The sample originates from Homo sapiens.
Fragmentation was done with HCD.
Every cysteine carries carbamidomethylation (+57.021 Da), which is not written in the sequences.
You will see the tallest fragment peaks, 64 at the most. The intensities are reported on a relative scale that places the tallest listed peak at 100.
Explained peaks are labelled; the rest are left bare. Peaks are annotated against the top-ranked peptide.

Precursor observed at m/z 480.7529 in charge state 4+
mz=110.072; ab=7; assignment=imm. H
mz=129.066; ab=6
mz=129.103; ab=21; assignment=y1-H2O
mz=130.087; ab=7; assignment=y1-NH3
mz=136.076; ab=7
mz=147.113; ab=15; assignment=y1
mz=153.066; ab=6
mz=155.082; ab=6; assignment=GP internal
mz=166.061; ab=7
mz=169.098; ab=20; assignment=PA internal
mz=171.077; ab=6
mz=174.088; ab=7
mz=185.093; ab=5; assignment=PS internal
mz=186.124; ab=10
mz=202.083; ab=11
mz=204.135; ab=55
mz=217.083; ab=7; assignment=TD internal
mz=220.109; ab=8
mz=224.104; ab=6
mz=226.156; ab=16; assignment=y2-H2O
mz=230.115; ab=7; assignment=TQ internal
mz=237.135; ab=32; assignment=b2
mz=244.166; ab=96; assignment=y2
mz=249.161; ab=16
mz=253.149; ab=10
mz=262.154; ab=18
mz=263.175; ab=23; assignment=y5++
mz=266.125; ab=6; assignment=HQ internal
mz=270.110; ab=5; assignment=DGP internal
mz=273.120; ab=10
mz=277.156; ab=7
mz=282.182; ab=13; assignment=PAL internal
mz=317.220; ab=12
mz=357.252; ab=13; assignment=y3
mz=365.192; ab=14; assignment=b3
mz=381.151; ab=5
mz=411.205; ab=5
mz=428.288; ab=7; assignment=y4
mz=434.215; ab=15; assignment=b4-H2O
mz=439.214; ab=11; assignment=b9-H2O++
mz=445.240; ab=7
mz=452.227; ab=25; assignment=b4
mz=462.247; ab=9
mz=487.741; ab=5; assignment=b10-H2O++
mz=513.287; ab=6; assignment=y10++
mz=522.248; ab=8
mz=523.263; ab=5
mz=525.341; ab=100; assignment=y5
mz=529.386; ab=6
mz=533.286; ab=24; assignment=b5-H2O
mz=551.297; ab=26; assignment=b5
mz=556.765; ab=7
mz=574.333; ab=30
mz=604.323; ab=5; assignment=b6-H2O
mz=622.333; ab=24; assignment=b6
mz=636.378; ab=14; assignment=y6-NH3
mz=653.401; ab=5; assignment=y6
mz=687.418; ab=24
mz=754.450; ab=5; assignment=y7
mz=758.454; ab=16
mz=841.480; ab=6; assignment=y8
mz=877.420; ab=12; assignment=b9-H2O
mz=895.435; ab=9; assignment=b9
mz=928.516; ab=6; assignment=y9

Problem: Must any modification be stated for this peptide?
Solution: None to report.

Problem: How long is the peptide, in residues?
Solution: Length: 19 residues.

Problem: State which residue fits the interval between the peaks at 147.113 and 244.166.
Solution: The peaks are 97.053 apart, matching proline (P) with residue mass 97.053.

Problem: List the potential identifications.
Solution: VHQSVATDGPSSTQPALPK, firm

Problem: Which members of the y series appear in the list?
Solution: y1, y2, y3, y4, y5, y6, y7, y8, y9 and y10.

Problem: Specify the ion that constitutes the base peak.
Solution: m/z 525.341 = y5; the last 5 residues (PALPK), charge 1+.